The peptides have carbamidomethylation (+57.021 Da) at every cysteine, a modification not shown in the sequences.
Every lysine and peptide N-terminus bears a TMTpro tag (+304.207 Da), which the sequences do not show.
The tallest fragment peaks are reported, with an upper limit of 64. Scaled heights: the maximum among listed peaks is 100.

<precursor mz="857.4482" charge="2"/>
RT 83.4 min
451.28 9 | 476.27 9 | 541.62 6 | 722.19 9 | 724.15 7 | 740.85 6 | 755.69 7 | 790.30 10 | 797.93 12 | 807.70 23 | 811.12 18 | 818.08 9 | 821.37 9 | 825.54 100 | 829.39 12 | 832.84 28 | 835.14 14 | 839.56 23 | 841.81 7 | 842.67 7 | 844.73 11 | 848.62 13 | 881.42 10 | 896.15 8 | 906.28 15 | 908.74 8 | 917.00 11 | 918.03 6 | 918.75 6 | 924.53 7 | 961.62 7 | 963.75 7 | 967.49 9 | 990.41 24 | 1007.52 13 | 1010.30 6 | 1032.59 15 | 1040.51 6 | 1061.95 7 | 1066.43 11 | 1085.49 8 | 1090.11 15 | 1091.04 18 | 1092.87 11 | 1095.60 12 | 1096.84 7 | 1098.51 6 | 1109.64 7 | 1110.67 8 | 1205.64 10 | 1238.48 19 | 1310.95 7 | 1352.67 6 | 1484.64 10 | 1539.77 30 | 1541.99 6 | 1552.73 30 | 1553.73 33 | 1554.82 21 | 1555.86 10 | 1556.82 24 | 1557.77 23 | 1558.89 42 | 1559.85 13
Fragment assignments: 476.27 (y(3)); 790.30 (y(6)); 990.41 (y(8)); 1205.64 (y(10)); 1352.67 (y(11)); 724.15 (b(4)); 811.12 (b(5)); 924.53 (b(6)); 1110.67 (b(8)); 1238.48 (b(9)); 1539.77 (b(11)); 906.28 (b(6)-H2O); 848.62 (parent-H2O++)
Assignment: GFSQSLSVQWDR (99%)
Modified residues: only the fixed ones
Elemental formula: C70[13C]7H117N19[15N]2O23
Calculated monoisotopic mass: 1712.8807 Da
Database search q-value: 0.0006
From protein: Zinc-alpha-2-glycoprotein (Azgp1, Q64726)
Position in protein: 281-292
Neutral mass: 1712.882 Da

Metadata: Sample organism: Mus musculus. Sample conditions: material: liver; mixed channels: liver from 8 mouse strains (129S1/SvImJ, A/J, C57BL/6J, CAST/EiJ, NOD/ShiLtJ, NZO/HlLtJ, PWK/PhJ, WSB/EiJ). The digest was prepared with trypsin. Mass spectrometer: Orbitrap Eclipse. Fragmentation method: CID. Fragment tolerance: 0.5 m/z.